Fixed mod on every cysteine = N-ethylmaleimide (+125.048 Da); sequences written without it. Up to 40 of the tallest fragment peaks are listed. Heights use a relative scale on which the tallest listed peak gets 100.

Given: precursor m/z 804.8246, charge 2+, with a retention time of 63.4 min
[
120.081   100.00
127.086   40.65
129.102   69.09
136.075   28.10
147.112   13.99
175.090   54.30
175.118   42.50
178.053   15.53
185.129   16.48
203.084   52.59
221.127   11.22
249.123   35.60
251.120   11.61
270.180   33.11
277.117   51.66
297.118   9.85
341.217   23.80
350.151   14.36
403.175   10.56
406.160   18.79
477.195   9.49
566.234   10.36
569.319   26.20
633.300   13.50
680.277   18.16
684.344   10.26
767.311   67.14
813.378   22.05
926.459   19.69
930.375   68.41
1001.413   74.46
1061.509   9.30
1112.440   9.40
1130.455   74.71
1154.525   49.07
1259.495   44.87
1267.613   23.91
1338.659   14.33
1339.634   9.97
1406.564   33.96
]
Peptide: AMFEEAYSNYCR
Match confidence: 99%
Alternative assignments: nothing close
PTMs: only the fixed ones; Molecular formula: C70H97N17O23S2; Calculated mass: 1607.6385 Da; Mass error: -2.4 ppm; Cleavages seen: 10 of 11; Measured neutral mass: 1607.635 Da; Order not fixed by the main ion series: A1-M2
Fragment assignments:
120.081  immonium F
1130.455  y8
1001.413  y7
930.375  y6
767.311  y5
175.090  a2
203.084  b2
277.117  internal-FE
1259.495  y9
175.118  y1
249.123  internal-FE-28
1406.564  y10
136.075  immonium Y
406.160  internal-FEE
680.277  y4
350.151  b3
403.175  y2
566.234  y3
477.195  internal-FEEA
1112.440  y8-18
Likely co-fragmented peptide: GVIALCIEDGSIHR (2+), giving b3 270.180, b4 341.217, y6 684.344, y7 813.378, y8 926.459, y9 1154.525, y10 1267.613

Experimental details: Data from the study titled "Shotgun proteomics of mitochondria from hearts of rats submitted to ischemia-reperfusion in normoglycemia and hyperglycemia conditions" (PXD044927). The sample was taken from Rattus norvegicus. The sample: material: cardiac mitochondria; treatment: ex vivo ischemia-reperfusion; medium: hyperglycemic Krebs-Henseleit buffer. Digestion of the proteins employed trypsin. MS/MS acquired on Q Exactive HF.